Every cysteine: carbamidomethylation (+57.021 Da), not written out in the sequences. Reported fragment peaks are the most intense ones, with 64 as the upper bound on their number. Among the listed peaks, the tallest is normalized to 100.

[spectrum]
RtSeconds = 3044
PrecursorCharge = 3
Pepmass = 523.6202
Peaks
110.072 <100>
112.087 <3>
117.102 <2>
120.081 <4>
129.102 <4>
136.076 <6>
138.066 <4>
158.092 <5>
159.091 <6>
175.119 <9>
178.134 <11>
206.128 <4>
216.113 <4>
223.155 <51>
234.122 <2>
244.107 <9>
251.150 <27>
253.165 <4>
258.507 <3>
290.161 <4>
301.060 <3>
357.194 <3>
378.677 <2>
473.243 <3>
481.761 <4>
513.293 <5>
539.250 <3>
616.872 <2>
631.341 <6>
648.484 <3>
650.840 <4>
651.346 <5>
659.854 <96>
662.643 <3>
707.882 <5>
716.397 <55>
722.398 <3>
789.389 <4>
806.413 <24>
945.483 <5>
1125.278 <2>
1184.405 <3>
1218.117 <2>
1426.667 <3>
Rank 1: HLGWIRPGLGYGSR
How sure: very strong, 99%
Mods: none
Calculated mass: 1567.8372 Da
Mass error: +1.0 ppm
Matched intensity: 86%
From protein: Glutathione S-transferase 3, mitochondrial (Mgst3, Q9CPU4)
Annotation: 110.072 = immonium H, 112.087 = immonium R-NH3, 136.076 = immonium Y, 158.092 = y_1-NH3, 159.091 = immonium W, 175.119 = y_1, 216.113 = internal GW-CO, 223.155 = a_2, 244.107 = internal GW, 251.150 = b_2, 290.161 = b_3-H2O, 357.194 = internal LGW, 473.243 = y_9-NH3++, 481.761 = y_9++, 513.293 = internal GWIR, 631.341 = y_11++, 651.346 = y_12-NH3++, 659.854 = y_12++, 707.882 = y_13-NH3++, 716.397 = y_13++, 789.389 = y_8-NH3, 806.413 = y_8, 945.483 = y_9-NH3

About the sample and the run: organism=Mus musculus. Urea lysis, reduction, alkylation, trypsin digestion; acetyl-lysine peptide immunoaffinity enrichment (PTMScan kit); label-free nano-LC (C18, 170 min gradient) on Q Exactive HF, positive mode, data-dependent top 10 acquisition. Sample conditions: strain: 3T3-L1; material: differentiating adipocyte cells; extract: acetyl-lysine peptide immunoaffinity enrichment. For digestion, trypsin was used. MS used: Q Exactive HF.